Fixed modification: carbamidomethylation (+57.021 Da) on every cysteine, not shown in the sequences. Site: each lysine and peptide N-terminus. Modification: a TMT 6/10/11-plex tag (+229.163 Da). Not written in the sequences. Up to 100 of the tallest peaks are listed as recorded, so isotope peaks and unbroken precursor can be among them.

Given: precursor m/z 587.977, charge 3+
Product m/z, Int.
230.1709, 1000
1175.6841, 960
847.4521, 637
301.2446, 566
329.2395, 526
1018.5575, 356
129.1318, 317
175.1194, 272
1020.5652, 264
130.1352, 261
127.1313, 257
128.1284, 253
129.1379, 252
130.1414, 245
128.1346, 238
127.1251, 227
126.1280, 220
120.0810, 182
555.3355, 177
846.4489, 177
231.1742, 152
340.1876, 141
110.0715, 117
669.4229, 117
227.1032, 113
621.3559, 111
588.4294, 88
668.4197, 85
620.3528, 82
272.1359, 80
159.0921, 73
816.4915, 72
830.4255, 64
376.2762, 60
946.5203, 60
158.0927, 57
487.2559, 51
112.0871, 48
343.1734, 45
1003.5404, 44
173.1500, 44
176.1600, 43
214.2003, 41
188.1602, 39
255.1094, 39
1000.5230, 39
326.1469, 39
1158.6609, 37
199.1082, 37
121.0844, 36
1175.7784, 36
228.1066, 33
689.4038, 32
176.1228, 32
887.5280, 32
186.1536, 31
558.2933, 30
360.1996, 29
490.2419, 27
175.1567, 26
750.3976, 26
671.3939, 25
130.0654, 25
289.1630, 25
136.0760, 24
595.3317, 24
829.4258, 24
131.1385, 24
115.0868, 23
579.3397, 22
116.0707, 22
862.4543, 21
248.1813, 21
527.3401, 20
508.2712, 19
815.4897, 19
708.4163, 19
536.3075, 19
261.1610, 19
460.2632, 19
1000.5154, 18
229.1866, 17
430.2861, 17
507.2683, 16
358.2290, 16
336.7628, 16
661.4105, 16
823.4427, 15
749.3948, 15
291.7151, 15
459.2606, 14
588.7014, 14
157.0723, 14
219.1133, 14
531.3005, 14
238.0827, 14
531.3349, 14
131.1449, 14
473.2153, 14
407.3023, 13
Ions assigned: y1+ +R 175.1194; b2+ +SL 430.2861; b3+ +T 531.3349; b5+ +GT 689.4038; y1-NH3+ 158.0927; y5-CH4SO+ 595.3317; y6-CH4SO+ 708.4163; y7-CH4SO+ 823.4427; b5-H2O+ 671.3939; a5+ 661.4105; immonium H 110.0715; immonium R-NH3 112.0871; immonium W 159.0921; whole tag 230.1709; tag reporter 126.1280; tag reporter 127.1251; tag reporter 127.1313; tag reporter 128.1284; tag reporter 128.1346; tag reporter 129.1318; tag reporter 129.1379; tag reporter 130.1352; tag reporter 130.1414; tag reporter 131.1385; tag reporter 131.1449; y1+ iso1 176.1228; whole tag iso1 231.1742
Peptide: SLTGTWDLSM(+15.99)LHR (90%)
Modifications: oxidation on M10
Calculated monoisotopic mass: 1760.9082 Da
Explained intensity: 40%
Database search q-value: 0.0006
Source protein: Epididymis-specific alpha-mannosidase (MAN2B2, Q9Y2E5)
Residues: 954-966
Taxon: Homo sapiens
Residues whose order the peaks leave open: S1-L2, G4-T5, W6-H12

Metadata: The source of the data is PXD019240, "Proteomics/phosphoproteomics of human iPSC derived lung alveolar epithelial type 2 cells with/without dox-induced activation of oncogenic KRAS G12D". Biological source: Homo sapiens. Experimental condition: strain: iPSC line with NKX2-1 GFP and SFTPC tdTomato reporters; material: iPSC-derived alveolar epithelial type 2 cells; genotype: doxycycline-inducible KRAS G12D in AAVS1; extract: whole proteome; tmt mix: doxycycline vs vehicle. Digestion of the proteins employed trypsin. The instrument in this experiment was Q Exactive HF-X. Multiply charged fragments may be listed at their singly charged m/z, since the data were charge-deconvoluted.